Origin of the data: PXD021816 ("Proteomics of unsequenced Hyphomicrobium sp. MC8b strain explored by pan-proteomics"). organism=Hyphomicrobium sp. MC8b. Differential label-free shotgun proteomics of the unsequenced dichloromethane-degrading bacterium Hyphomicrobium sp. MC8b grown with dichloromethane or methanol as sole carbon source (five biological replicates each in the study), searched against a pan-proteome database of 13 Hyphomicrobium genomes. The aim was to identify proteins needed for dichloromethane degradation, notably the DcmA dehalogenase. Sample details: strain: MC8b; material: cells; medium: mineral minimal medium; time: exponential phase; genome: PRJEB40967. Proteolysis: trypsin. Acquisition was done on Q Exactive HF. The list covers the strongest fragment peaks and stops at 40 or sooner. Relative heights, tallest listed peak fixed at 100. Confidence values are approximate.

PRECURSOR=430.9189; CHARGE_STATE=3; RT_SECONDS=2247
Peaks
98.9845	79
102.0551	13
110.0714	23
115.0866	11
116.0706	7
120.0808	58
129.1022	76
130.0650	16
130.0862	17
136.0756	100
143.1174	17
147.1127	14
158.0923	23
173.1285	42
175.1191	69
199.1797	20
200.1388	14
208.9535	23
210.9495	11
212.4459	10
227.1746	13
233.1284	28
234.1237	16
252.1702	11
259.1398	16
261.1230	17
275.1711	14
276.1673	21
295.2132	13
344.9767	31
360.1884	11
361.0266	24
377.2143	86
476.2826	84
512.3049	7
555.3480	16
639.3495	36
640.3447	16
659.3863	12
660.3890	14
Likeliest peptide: AKLLEPYVTTR
Conf.: very strong
Next best: none
Modifications: none
Explained intensity: 51%
Backbone bonds with an ion: 7 of 10
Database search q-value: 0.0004
Order taken from the database: A1-K2, L3-E5
Fragment ions:
y1	175.1191
y2	276.1673
y3	377.2143
y4	476.2826
y5	639.3495
b2	200.1388
b5	555.3480
y1-NH3	158.0923
y2-NH3	259.1398
y3-NH3	360.1884
b3-H2O	295.2132
internal-LL-CO	199.1797
internal-LL	227.1746
internal-PY-CO	233.1284
internal-PY	261.1230
immonium E	102.0551
immonium Y	136.0756